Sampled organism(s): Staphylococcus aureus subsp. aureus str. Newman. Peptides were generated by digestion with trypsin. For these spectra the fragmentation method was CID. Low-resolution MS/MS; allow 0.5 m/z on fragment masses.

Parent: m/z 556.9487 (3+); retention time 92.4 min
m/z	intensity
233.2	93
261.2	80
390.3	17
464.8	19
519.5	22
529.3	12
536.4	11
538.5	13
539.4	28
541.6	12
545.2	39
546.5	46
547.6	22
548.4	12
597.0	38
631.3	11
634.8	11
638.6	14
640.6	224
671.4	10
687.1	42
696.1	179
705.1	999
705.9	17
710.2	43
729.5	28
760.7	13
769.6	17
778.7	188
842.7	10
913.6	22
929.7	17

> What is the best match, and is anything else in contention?
LFESTYFDHQILR [almost certain, 99%]

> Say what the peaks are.
233.2 is a2, 261.2 is b2, 519.5 is y12^3, 546.5 is y8^2, 597.0 is y9^2, 640.6 is y10^2, 696.1 is y11-H2O^2, 705.1 is y11^2, 778.7 is y12^2

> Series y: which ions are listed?
y8, y9, y10, y11 and y12.